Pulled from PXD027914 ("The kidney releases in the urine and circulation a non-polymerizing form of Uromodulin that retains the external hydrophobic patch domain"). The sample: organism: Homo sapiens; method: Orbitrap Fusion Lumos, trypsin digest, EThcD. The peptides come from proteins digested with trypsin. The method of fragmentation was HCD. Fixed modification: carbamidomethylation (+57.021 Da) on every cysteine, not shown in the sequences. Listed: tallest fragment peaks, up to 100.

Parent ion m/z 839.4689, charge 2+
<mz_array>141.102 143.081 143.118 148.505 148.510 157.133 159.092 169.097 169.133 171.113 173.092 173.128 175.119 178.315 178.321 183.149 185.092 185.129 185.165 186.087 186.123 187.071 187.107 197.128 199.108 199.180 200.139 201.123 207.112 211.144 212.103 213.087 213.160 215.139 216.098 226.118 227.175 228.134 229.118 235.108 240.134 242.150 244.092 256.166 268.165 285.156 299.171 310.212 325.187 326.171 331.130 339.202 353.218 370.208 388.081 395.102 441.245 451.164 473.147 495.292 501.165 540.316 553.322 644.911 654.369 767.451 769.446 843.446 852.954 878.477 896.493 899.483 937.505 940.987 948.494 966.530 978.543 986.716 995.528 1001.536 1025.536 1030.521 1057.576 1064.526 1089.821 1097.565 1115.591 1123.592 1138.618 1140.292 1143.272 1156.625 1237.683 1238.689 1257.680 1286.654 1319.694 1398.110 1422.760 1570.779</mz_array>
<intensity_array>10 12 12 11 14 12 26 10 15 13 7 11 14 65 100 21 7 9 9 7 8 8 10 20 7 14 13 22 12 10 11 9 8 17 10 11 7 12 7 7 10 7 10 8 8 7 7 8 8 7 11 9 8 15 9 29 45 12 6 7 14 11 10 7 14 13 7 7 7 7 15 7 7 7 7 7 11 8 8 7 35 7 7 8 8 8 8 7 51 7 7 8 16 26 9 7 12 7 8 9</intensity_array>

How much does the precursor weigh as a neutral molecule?
Using (m/z − 1.00728) × 2, the mass is 1676.923 Da.

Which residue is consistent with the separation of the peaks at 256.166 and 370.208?
It works out to 114.042, which fits asparagine (N) (residue mass 114.043).

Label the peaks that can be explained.
y1 +R = 175.119, y5 = 553.322, y6 +T = 654.369, y7 +I = 767.451, y8 +E = 896.493, y9 +E = 1025.536, y10 +L = 1138.618, y11 +V = 1237.683, y13 +NA = 1422.760, b1 +[Carbamyl]-V = 143.081, b2 +L = 256.166, b3 +N = 370.208, b4 +A = 441.245, b5 +V = 540.316, y8-H2O = 878.477, int GAL = 242.150, int NAV = 285.156, int LNA = 299.171

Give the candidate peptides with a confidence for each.
[Carbamyl]-VLNAVLEEITGALHR (prob. 90%)

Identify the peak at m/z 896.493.
m/z 896.493 is due to y8, that is, the last 8 residues (EITGALHR), charge 1+.

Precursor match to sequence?
Error in ppm: +1.4 (calculated m/z 839.4678).

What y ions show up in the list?
y1, y5, y6, y7, y8, y9, y10, y11 and y13.

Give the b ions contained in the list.
b1, b2, b3, b4 and b5.